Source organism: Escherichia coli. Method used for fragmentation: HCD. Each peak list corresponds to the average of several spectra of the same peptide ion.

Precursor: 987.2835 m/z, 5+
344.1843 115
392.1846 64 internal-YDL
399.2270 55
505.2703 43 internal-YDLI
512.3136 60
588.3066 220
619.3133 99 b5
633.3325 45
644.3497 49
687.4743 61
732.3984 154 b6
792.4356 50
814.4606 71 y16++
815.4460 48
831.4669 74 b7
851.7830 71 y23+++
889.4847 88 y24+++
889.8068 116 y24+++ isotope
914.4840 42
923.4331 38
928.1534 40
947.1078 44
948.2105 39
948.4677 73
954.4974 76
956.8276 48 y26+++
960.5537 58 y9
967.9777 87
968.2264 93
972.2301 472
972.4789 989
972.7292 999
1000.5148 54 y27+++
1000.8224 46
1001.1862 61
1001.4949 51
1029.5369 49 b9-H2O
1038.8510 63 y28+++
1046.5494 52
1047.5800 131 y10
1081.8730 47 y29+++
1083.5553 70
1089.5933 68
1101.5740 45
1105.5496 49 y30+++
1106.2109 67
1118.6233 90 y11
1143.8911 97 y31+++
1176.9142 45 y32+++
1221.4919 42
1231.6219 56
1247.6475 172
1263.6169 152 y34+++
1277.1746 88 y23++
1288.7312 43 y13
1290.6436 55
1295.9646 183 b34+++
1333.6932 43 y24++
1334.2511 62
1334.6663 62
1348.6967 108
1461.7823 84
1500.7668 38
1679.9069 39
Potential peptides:
- VQYDLIVTN[+0.9840]PPYVDAEDMSDLPNEYRHEPELGLASGTDGLKLTR (confidence 55%)
- VQYDLIVTNPPYVDAEDMSDLPN[+0.9840]EYRHEPELGLASGTDGLKLTR (confidence 30%)
Taxon: Escherichia coli